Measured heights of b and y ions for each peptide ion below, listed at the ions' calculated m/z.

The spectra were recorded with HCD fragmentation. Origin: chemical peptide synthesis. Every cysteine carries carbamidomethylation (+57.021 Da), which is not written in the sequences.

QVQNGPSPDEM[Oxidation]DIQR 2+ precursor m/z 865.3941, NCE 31
175.119|37 "y1+"; 228.134|39 "b2+"; 303.178|27 "y2+"; 356.193|15 "b3+"; 416.262|28 "y3+"; 510.227|19 "y8++"; 531.289|13 "y4+"; 602.269|1 "y10++"
624.310|4 "b6+"; 630.780|10 "y11++"; 678.324|18 "y5+"; 751.831|4 "y13++"; 807.367|26 "y6+"; 922.393|5 "y7+"; 1019.446|100 "y8+"; 1106.478|18 "y9+"
1199.500|1 "b11+"; 1203.531|44 "y10+"; 1260.552|30 "y11+"; 1314.527|1 "b12+"

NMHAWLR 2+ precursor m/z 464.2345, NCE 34
175.119|81 "y1+"; 288.203|9 "y2+"; 341.693|59 "y5++"; 383.150|9 "b3+"; 407.213|39 "y6++"; 454.187|4 "b4+"; 474.282|32 "y3+"; 545.319|100 "y4+"
682.378|65 "y5+"; 813.419|5 "y6+"

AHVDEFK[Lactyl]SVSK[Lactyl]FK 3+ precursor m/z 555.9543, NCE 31
147.113|14 "y1+"; 209.103|29 "b2+"; 212.103|3 "b4++"; 276.624|1 "b5++"; 291.168|1 "y4++"; 294.181|25 "y2+"; 308.172|22 "b3+"; 340.703|3 "y5++"
423.199|11 "b4+"; 484.277|9 "y7++"; 493.733|3 "b8++"; 494.297|20 "y3+"; 543.267|2 "b9++"; 552.241|36 "b5+"; 557.811|1 "y8++"; 581.329|62 "y4+"
680.398|22 "y5+"; 699.310|41 "b6+"; 767.430|100 "y6+"; 899.426|10 "b7+"; 967.546|2 "y7+"; 986.458|9 "b8+"; 1114.614|1 "y8+"; 1172.558|2 "b10+"

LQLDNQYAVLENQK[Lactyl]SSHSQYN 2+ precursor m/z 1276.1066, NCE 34
242.150|100 "b2+"; 296.124|10 "y2+"; 355.234|15 "b3+"; 470.261|16 "b4+"; 584.304|22 "b5+"; 648.274|37 "y5+"; 712.362|15 "b6+"; 735.306|28 "y6+"
822.338|44 "y7+"; 875.426|11 "b7+"; 946.463|9 "b8+"; 1022.454|25 "y8+"; 1150.512|8 "y9+"; 1264.555|32 "y10+"; 1393.598|20 "y11+"; 1506.682|50 "y12+"
1605.750|26 "y13+"; 1676.787|25 "y14+"; 1839.851|10 "y15+"

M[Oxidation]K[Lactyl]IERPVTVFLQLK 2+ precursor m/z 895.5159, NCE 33
147.113|92 "y1+"; 260.197|100 "y2+"; 348.159|26 "b2+"; 388.255|39 "y3+"; 461.243|11 "b3+"; 471.758|19 "b7++"; 501.340|33 "y4+"; 522.281|56 "b8++"
571.816|97 "b9++"; 645.350|62 "b10++"; 648.408|27 "y5+"; 701.892|22 "b11++"; 746.387|15 "b5+"; 942.508|11 "b7+"; 1043.555|24 "b8+"; 1142.624|62 "b9+"
1289.692|67 "b10+"; 1402.776|56 "b11+"; 1530.835|39 "b12+"

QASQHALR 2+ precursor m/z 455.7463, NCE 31
175.119|63 "y1+"; 200.103|8 "b2+"; 248.653|37 "y4++"; 287.135|21 "b3+"; 288.203|31 "y2+"; 312.682|17 "y5++"; 359.240|64 "y3+"; 368.690|1 "b7++"
391.717|70 "y7++"; 496.299|99 "y4+"; 552.253|1 "b5+"; 623.290|4 "b6+"; 624.358|49 "y5+"; 736.374|2 "b7+"; 782.427|100 "y7+"

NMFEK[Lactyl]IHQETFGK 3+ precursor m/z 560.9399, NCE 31
147.113|32 "y1+"; 176.105|2 "y3++"; 204.134|43 "y2+"; 246.091|38 "b2+"; 351.203|16 "y3+"; 355.179|1 "y6++"; 393.159|6 "b3+"; 423.709|32 "y7++"
452.250|27 "y4+"; 480.251|12 "y8++"; 580.309|54 "y9++"; 581.293|24 "y5+"; 644.830|47 "y10++"; 709.352|30 "y6+"; 718.364|100 "y11++"; 739.343|2 "b11++"
783.885|4 "y12++"; 846.410|56 "y7+"; 959.495|29 "y8+"; 972.461|1 "b7+"; 1100.519|1 "b8+"; 1159.611|11 "y9+"; 1229.562|1 "b9+"; 1288.653|1 "y10+"
1435.722|1 "y11+"

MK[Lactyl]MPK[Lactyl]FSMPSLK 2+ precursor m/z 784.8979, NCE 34
147.113|25 "y1+"; 260.197|11 "y2+"; 332.164|100 "b2+"; 347.229|9 "y3+"; 444.282|36 "y4+"; 463.204|17 "b3+"; 553.799|16 "y9++"; 809.423|20 "y7+"
1009.539|91 "y8+"; 1106.591|53 "y9+"; 1237.632|27 "y10+"

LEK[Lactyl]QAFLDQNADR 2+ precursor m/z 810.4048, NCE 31
175.119|100 "y1+"; 243.134|35 "b2+"; 290.146|18 "y2+"; 361.183|21 "y3+"; 443.250|63 "b3+"; 475.226|29 "y4+"; 589.283|13 "y10++"; 603.284|63 "y5+"
665.836|58 "b11++"; 689.341|31 "y11++"; 718.311|39 "y6+"; 789.414|1 "b6+"; 831.396|39 "y7+"; 978.464|56 "y8+"; 1049.501|92 "y9+"; 1145.584|1 "b9+"
1177.560|43 "y10+"; 1330.664|6 "b11+"; 1377.676|15 "y11+"

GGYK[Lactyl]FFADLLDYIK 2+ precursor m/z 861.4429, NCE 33
147.113|23 "y1+"; 260.197|20 "y2+"; 278.114|30 "b3+"; 422.205|3 "b7++"; 423.260|38 "y3+"; 478.230|39 "b4+"; 538.287|45 "y4+"; 625.298|13 "b5+"
651.371|23 "y5+"; 764.455|30 "y6+"; 772.366|3 "b6+"; 879.482|36 "y7+"; 950.519|60 "y8+"; 1097.588|95 "y9+"; 1244.656|100 "y10+"; 1444.772|10 "y11+"

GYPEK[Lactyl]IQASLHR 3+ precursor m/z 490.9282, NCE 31
156.593|9 "y2++"; 175.119|100 "y1+"; 213.135|5 "y3++"; 221.092|30 "b2+"; 292.169|14 "y5++"; 312.178|53 "y2+"; 324.155|6 "b5++"; 356.198|8 "y6++"
412.741|4 "y7++"; 425.262|35 "y3+"; 447.187|5 "b4+"; 512.294|83 "y4+"; 512.799|8 "y8++"; 577.320|1 "y9++"; 580.303|11 "b10++"; 583.331|57 "y5+"
625.846|100 "y10++"; 647.304|2 "b5+"; 648.833|2 "b11++"; 711.390|74 "y6+"; 824.474|54 "y7+"; 1024.590|18 "y8+"; 1153.632|12 "y9+"

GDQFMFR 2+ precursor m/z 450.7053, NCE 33
173.056|32 "b2+"; 175.119|78 "y1+"; 301.114|12 "b3+"; 322.187|62 "y2+"; 453.228|84 "y3+"; 600.296|100 "y4+"; 728.355|32 "y5+"

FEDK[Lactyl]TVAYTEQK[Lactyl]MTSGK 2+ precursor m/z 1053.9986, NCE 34
147.113|18 "y1+"; 204.134|36 "y2+"; 277.118|65 "b2+"; 291.166|64 "y3+"; 392.145|69 "b3+"; 392.214|93 "y4+"; 523.254|75 "y5+"; 541.263|13 "y9++"
592.261|25 "b4+"; 693.309|12 "b5+"; 723.371|65 "y6+"; 851.429|35 "y7+"; 980.464|32 "y16++"; 980.472|32 "y8+"; 1081.519|73 "y9+"; 1244.583|59 "y10+"
1315.620|100 "y11+"; 1414.688|29 "y12+"; 1515.736|29 "y13+"

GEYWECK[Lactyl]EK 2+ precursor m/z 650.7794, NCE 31
147.113|65 "y1+"; 187.071|100 "b2+"; 276.155|29 "y2+"; 476.271|80 "y3+"; 536.214|14 "b4+"; 557.747|1 "y7++"; 665.257|2 "b5+"